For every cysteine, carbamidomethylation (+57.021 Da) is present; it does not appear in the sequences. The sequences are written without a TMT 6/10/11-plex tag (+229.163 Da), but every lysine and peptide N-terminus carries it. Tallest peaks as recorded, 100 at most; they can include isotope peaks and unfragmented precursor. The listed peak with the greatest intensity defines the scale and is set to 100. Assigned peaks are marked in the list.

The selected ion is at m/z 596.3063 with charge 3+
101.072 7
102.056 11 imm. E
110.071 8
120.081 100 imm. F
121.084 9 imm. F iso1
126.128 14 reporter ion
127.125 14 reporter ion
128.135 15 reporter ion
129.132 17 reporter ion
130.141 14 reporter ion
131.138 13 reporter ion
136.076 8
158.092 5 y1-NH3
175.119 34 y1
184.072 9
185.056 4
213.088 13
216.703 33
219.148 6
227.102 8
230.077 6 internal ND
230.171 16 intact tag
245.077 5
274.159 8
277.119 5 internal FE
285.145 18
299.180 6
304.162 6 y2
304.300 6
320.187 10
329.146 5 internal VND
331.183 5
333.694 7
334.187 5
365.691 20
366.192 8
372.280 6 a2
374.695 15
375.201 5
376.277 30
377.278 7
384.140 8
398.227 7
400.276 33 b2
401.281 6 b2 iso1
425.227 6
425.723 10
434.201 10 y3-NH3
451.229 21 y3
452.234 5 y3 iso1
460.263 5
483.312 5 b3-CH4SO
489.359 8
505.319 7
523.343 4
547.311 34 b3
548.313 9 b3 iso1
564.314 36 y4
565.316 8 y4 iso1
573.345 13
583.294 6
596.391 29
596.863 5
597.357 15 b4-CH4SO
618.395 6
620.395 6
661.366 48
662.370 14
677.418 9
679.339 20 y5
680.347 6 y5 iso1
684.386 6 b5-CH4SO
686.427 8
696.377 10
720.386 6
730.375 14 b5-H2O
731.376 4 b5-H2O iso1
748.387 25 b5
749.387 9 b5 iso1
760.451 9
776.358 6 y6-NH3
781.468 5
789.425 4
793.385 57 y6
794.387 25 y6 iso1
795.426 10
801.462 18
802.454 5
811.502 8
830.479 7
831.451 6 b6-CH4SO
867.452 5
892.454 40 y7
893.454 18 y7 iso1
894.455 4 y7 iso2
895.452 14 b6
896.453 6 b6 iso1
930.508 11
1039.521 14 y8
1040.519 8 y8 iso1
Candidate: GIM[+15.9949]NSFVNDIFER
Conf.: confident
Modifications: oxidation on M3
Molecular formula: C76[13C]4H124N19[15N]O24S
Mass error: +2.7 ppm
Share of listed intensity explained: 58%
Bonds covered: 10 of 12
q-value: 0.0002
Neutral mass: 1785.897 Da
Order not shown by the fragments: G1-I2, N4-S5

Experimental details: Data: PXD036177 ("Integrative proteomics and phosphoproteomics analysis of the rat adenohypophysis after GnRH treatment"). The sample derives from Rattus norvegicus. Recorded for this sample: material: adenohypophysis; multiplexed conditions: negative control and GnRH (gonadorelin) treated. Digestion of the proteins employed trypsin. Spectra were recorded on Q Exactive HF using HCD fragmentation.